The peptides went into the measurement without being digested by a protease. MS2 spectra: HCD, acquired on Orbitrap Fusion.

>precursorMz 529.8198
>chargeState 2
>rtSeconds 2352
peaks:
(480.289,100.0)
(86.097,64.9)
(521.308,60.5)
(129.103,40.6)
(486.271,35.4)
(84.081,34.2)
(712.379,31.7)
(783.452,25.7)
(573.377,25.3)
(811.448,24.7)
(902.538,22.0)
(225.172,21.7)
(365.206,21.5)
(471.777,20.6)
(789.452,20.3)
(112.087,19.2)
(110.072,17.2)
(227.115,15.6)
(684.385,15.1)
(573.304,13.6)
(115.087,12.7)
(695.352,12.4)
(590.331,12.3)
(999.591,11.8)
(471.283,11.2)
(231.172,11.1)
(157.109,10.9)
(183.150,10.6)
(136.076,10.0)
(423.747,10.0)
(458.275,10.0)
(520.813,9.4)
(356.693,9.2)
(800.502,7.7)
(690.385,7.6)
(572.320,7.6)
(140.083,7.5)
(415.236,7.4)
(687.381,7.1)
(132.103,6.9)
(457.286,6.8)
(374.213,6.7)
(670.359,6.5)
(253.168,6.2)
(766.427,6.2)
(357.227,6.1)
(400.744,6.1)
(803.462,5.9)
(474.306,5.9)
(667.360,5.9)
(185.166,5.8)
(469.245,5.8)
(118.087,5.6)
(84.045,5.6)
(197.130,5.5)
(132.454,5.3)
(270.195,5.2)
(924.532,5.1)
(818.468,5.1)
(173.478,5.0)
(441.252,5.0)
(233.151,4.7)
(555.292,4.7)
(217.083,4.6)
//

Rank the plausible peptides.
RLSESRVLV
Chance of being right: 99%

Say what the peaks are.
imm. E-H2O (84.045), imm. L/I (86.097), imm. R-NH3 (112.087), y1 (118.087), SE internal (217.083), y2 (231.172), b2-NH3 (253.168), b2 (270.195), b6-NH3^2+ (356.693), b3 (357.227), b6^2+ (365.206), a4 (458.275), b4-NH3 (469.245), b8^2+ (471.283), b4 (486.271), precursor-H2O^2+ (520.813), precursor-NH3^2+ (521.308), b5-H2O (555.292), b5 (573.304), y5 (573.377), b6-NH3 (712.379), y7 (789.452), b7-NH3 (811.448), y8 (902.538), b8-NH3 (924.532)

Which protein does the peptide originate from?
tRNA wybutosine-synthesizing protein 4 (LCMT2, O60294), residues 424 to 432.

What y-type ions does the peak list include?
y1, y2, y5, y7 and y8.

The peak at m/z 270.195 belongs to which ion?
For m/z 270.195, the assignment is b2: the first 2 residues (RL), charge 1+.

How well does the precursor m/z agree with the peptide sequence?
Error +0.6 ppm vs. calculated m/z 529.8195.